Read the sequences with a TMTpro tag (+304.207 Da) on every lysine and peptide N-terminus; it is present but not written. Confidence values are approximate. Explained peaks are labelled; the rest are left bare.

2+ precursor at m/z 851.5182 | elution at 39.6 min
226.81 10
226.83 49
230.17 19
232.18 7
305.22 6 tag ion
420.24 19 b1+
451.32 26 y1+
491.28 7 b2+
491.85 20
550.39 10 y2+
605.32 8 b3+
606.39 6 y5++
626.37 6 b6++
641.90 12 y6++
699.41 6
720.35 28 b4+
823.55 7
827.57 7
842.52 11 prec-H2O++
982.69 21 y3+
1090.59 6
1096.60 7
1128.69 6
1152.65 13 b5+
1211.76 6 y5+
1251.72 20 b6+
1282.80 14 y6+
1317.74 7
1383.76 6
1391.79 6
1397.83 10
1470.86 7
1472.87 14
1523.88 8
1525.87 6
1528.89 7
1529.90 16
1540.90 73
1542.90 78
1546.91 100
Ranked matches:
1. DANDKVK (prob. 99%)
Modifications: only the fixed ones; Formula: C56[13C]21H131N13[15N]6O22; Matched intensity: 30%; Bonds covered: 6 of 6; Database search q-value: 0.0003; Order not fixed by the main ion series: none

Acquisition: The protease here was trypsin. Instrument: Orbitrap Fusion Lumos.